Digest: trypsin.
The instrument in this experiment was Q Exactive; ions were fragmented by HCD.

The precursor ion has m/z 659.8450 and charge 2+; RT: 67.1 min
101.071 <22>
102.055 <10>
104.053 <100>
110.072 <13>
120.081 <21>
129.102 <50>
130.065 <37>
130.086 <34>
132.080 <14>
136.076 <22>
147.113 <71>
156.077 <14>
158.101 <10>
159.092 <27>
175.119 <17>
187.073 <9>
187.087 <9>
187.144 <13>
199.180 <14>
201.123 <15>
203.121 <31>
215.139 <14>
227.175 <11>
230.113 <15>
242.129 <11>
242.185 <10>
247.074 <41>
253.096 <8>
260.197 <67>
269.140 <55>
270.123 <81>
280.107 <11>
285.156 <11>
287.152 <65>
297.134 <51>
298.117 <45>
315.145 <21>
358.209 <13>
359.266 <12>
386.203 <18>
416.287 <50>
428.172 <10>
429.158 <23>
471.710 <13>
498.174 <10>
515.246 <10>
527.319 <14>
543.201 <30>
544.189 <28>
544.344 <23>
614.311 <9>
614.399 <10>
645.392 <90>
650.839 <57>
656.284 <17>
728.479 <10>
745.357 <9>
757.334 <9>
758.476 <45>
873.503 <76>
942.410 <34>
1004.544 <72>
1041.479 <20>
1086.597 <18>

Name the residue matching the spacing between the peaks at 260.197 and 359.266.
A residue mass of 99.068, that of valine (V), matches the observed gap of 99.069.

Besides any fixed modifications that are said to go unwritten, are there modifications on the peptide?
No reportable modification.

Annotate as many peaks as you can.
m/z 147.11: y1 +K
m/z 260.20: y2 +L
m/z 359.27: y3 +V
m/z 416.29: y4 +G
m/z 544.34: y5 +Q
m/z 645.39: y6 +T
m/z 758.48: y7 +I
m/z 873.50: y8 +D
m/z 1004.54: y9 +M
m/z 315.15: b2 +QW
m/z 129.10: y1-H2O
m/z 130.09: y1-NH3
m/z 242.19: y2-H2O
m/z 527.32: y5-NH3
m/z 297.13: b2-H2O
m/z 298.12: b2-NH3
m/z 428.17: b3-H2O
m/z 429.16: b3-NH3
m/z 543.20: b4-H2O
m/z 544.19: b4-NH3
m/z 656.28: b5-H2O
m/z 757.33: b6-H2O
m/z 942.41: b8-H2O
m/z 1041.48: b9-H2O
m/z 101.07: a1
m/z 287.15: a2
m/z 650.84: p-H2O++
m/z 187.14: int IT-CO
m/z 215.14: int IT
m/z 230.11: int TQ
m/z 247.07: int MD
m/z 285.16: int QGV
m/z 386.20: int TQGV
m/z 104.05: imm M
m/z 159.09: imm W

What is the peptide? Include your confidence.
#1 QWMDITQGVLK - very strong, 99%

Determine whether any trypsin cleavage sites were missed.
None present.

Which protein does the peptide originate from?
RH03791p (CG4887, Q8SZM4), residues 314 to 324; the same sequence is also encoded elsewhere (other genes: 1).